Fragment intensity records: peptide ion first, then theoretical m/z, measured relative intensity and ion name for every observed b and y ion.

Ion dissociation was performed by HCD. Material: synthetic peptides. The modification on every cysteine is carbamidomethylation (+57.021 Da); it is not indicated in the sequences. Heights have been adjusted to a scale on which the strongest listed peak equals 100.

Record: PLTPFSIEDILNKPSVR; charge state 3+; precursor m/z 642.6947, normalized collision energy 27
175.1190=2 <y1>
211.1441=33 <b2>
229.6397=1 <y4²⁺>
293.6872=1 <y5²⁺>
312.1918=33 <b3>
350.7086=1 <y6²⁺>
361.2194=1 <y3>
407.2507=2 <y7²⁺>
458.2722=13 <y4>
463.7927=5 <y8²⁺>
521.3062=1 <y9²⁺>
556.3130=1 <b5>
585.8275=2 <y10²⁺>
586.3671=3 <y5>
643.3450=1 <b6>
685.8856=8 <y12²⁺>
700.4100=7 <y6>
756.4291=1 <b7>
759.4197=7 <y13²⁺>
807.9461=100 <y14²⁺>
813.4941=4 <y7>
858.4700=60 <y15²⁺>
876.4825=1 <b16²⁺>
915.0120=10 <y16²⁺>
926.5782=1 <y8>
1000.4986=3 <b9>
1041.6051=2 <y9>
1113.5826=1 <b10>
1170.6477=2 <y10>
1226.6667=1 <b11>
1283.7318=1 <y11>
1370.7638=1 <y12>
1517.8323=1 <y13>

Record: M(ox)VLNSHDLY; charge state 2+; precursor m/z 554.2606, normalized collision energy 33
182.0812=100 <y1>
247.1111=51 <b2>
295.1652=11 <y2>
360.1952=31 <b3>
407.1816=37 <b7²⁺>
547.2511=23 <y4>
634.2831=13 <y5>
748.3260=24 <y6>
813.3560=18 <b7>
861.4101=48 <y7>
960.4785=16 <y8>

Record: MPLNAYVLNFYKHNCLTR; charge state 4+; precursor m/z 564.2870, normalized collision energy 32
175.1190=6 <y1>
229.1005=1 <b2>
276.1666=3 <y2>
332.1658=2 <y5²⁺>
342.1846=7 <b3>
389.2507=3 <y3>
400.6952=14 <y6²⁺>
413.5415=5 <y9³⁺>
451.5558=7 <y10³⁺>
456.2275=7 <b4>
464.7427=15 <y7²⁺>
489.2505=7 <y11³⁺>
527.2646=35 <b5>
546.2744=25 <y8²⁺>
549.2814=8 <y4>
619.8086=43 <y9²⁺>
638.3210=2 <y15³⁺>
660.3271=2 <b16³⁺>
663.3243=28 <y5>
676.8300=100 <y10²⁺>
690.3279=29 <b6>
708.3667=15 <y17³⁺>
733.3721=64 <y11²⁺>
782.9063=27 <y12²⁺>
789.3964=21 <b7>
800.3832=57 <y6>
864.4379=17 <y13²⁺>
899.9565=14 <y14²⁺>
902.4804=3 <b8>
928.4781=16 <y7>
956.9780=19 <y15²⁺>
1013.5200=2 <y16²⁺>
1091.5415=8 <y8>

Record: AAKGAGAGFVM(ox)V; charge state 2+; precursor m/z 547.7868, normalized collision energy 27
118.0863=7 <y1>
143.0815=3 <b2>
265.1216=100 <y2>
271.1765=3 <b3>
328.1979=3 <b4>
364.1901=20 <y3>
366.1954=14 <b9²⁺>
399.2350=12 <b5>
415.7296=23 <b10²⁺>
456.2565=5 <b6>
489.2473=20 <b11²⁺>
511.2585=2 <y4>
512.2682=3 <y11²⁺>
527.2936=11 <b7>
568.2800=5 <y5>
584.3151=9 <b8>
639.3171=1 <y6>
696.3385=7 <y7>
731.3835=37 <b9>
767.3756=2 <y8>
824.3971=3 <y9>
830.4519=64 <b10>
952.4921=4 <y10>
977.4873=7 <b11>

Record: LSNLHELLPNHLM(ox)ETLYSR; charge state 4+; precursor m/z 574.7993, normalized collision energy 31
175.1190=5 <y1>
201.1234=12 <b2>
262.1510=5 <y2>
283.1583=2 <b5²⁺>
315.1663=2 <b3>
347.6796=5 <b6²⁺>
425.2143=21 <y3>
459.5591=2 <y11³⁺>
538.2984=13 <y4>
565.3093=3 <b5>
583.2872=21 <y9²⁺>
623.6490=27 <y15³⁺>
624.6610=2 <b16³⁺>
634.8409=7 <b11²⁺>
639.3461=11 <y5>
661.3436=9 <y16³⁺>
688.8350=84 <y11²⁺>
694.3519=27 <b6>
699.3580=19 <y17³⁺>
728.3687=100 <y18³⁺>
745.3770=19 <y12²⁺>
768.3887=10 <y6>
801.9191=15 <y13²⁺>
807.4359=31 <b7>
866.4404=21 <y14²⁺>
915.4241=22 <y7>
920.5200=3 <b8>
934.9698=14 <y15²⁺>
1028.5081=12 <y8>
1376.6627=2 <y11>

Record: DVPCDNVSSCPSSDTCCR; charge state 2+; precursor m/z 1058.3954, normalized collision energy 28
175.1190=1 <y1>
215.1026=1 <b2>
335.1496=1 <y2>
472.1860=1 <b4>
495.1802=1 <y3>
596.2279=3 <y4>
701.2559=1 <b6>
711.2549=2 <y5>
798.2869=2 <y6>
800.3243=3 <b7>
885.3189=2 <y7>
887.3564=1 <b8>
902.8213=1 <y15²⁺>
951.3477=100 <y16²⁺>
974.3884=1 <b9>
982.3717=19 <y8>
1000.8819=1 <y17²⁺>
1134.4191=2 <b10>
1142.4023=7 <y9>
1229.4343=6 <y10>
1316.4664=14 <y11>
1415.5348=1 <y12>
1529.5778=1 <y13>
1644.6047=1 <y14>

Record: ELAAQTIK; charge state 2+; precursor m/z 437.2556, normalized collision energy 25
147.1128=17 <y1>
243.1339=12 <b2>
245.1552=1 <y4²⁺>
260.1969=6 <y2>
280.6738=4 <y5²⁺>
314.1711=1 <b3>
316.1923=37 <y6²⁺>
361.2445=25 <y3>
372.7343=4 <y7²⁺>
489.3031=44 <y4>
560.3402=62 <y5>
631.3774=100 <y6>
744.4614=2 <y7>

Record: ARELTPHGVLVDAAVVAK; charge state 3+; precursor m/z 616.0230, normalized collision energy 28
147.1128=17 <y1>
218.1499=24 <y2>
228.1455=1 <b2>
286.1635=1 <b5²⁺>
317.2183=16 <y3>
334.6899=4 <b6²⁺>
403.2194=48 <b7²⁺>
416.2867=5 <y4>
431.7301=100 <b8²⁺>
470.2722=6 <b4>
481.2643=91 <b9²⁺>
487.3239=2 <y5>
537.8063=58 <b10²⁺>
558.3610=11 <y6>
571.3198=35 <b5>
587.3406=15 <b11²⁺>
589.8482=3 <y12²⁺>
638.3746=6 <y13²⁺>
644.8541=27 <b12²⁺>
673.3879=26 <y7>
680.3726=49 <b13²⁺>
715.8912=96 <b14²⁺>
765.4254=42 <b15²⁺>
772.4564=42 <y8>
805.4315=9 <b7>
809.9618=1 <y16²⁺>
814.9596=9 <b16²⁺>
850.4781=1 <b17²⁺>
862.4530=1 <b8>
885.5404=48 <y9>
961.5214=4 <b9>
984.6088=11 <y10>
1041.6302=34 <y11>
1178.6892=2 <y12>

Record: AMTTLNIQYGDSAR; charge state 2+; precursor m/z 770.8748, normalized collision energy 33
175.1190=14 <y1>
203.0849=34 <b2>
246.1561=5 <y2>
304.1326=14 <b3>
333.1881=47 <y3>
405.1802=4 <b4>
448.2150=6 <y4>
455.2249=5 <y8²⁺>
505.2365=36 <y5>
518.2643=4 <b5>
568.7884=1 <y10²⁺>
619.3122=1 <y11²⁺>
632.3073=4 <b6>
668.2998=57 <y6>
745.3913=4 <b7>
796.3584=86 <y7>
909.4424=48 <y8>
1023.4854=100 <y9>
1136.5695=33 <y10>
1237.6172=22 <y11>
1338.6648=18 <y12>

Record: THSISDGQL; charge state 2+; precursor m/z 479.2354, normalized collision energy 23
132.1019=77 <y1>
239.1139=9 <b2>
260.1605=3 <y2>
317.1819=3 <y3>
326.1459=5 <b3>
349.6588=18 <b7²⁺>
413.6881=14 <b8²⁺>
439.2299=28 <b4>
519.2409=2 <y5>
526.2620=23 <b5>
641.2889=46 <b6>
698.3104=37 <b7>
826.3690=100 <b8>

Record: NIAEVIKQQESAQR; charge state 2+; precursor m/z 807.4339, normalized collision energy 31
175.1190=12 <y1>
228.1343=64 <b2>
299.1714=34 <b3>
303.1775=5 <y2>
374.2146=6 <y3>
428.2140=67 <b4>
461.2467=24 <y4>
487.7543=13 <y8²⁺>
527.2824=43 <b5>
544.2964=10 <y9²⁺>
590.2892=14 <y5>
593.8306=12 <y10²⁺>
640.3665=11 <b6>
658.3519=14 <y11²⁺>
693.8704=57 <y12²⁺>
718.3478=35 <y6>
750.4125=8 <y13²⁺>
768.4614=1 <b7>
846.4064=84 <y7>
896.5200=8 <b8>
974.5014=100 <y8>
1024.5786=4 <b9>
1087.5854=77 <y9>
1153.6212=4 <b10>
1186.6538=38 <y10>
1315.6964=28 <y11>
1386.7335=35 <y12>
1439.7489=1 <b13>

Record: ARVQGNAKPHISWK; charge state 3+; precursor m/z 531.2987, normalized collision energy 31
147.1128=27 <y1>
228.1399=3 <b4²⁺>
228.1455=3 <b2>
313.6721=3 <b6²⁺>
327.2139=3 <b3>
333.1921=13 <y2>
335.6872=7 <y5²⁺>
349.1906=4 <b7²⁺>
384.2136=51 <y6²⁺>
413.2381=2 <b8²⁺>
420.2242=15 <y3>
448.2610=4 <y7²⁺>
455.2725=12 <b4>
461.7645=6 <b9²⁺>
512.2939=7 <b5>
530.2939=27 <b10²⁺>
533.3082=16 <y4>
586.8360=17 <b11²⁺>
626.3369=27 <b6>
630.3520=21 <b12²⁺>
633.3411=2 <y11²⁺>
670.3671=20 <y5>
682.8753=4 <y12²⁺>
697.3740=60 <b7>
723.3917=22 <b13²⁺>
767.4199=100 <y6>
825.4689=34 <b8>
895.5148=4 <y7>
966.5519=2 <y8>

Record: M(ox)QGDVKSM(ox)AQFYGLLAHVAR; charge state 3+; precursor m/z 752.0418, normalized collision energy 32
175.1190=11 <y1>
241.6453=8 <y4²⁺>
246.1561=10 <y2>
276.1013=24 <b2>
277.1639=8 <y5²⁺>
333.1227=4 <b3>
333.7059=7 <y6²⁺>
345.2245=10 <y3>
390.2480=6 <y7²⁺>
418.7587=9 <y8²⁺>
448.1497=11 <b4>
455.1939=2 <b8²⁺>
482.2834=30 <y4>
490.7124=4 <b9²⁺>
500.2903=9 <y9²⁺>
547.2181=12 <b5>
553.3205=58 <y5>
554.7417=15 <b10²⁺>
573.8246=2 <y10²⁺>
628.2759=9 <b11²⁺>
666.4045=54 <y6>
675.3130=3 <b6>
738.3183=5 <b13²⁺>
779.4886=17 <y7>
790.4061=4 <y14²⁺>
794.8604=3 <b14²⁺>
836.5101=100 <y8>
854.4536=8 <y15²⁺>
903.9878=7 <y16²⁺>
909.3805=2 <b8>
990.0120=14 <y18²⁺>
999.5734=61 <y9>
1108.4762=5 <b10>
1146.6418=36 <y10>
1255.5446=3 <b11>
1274.7004=7 <y11>
1345.7375=5 <y12>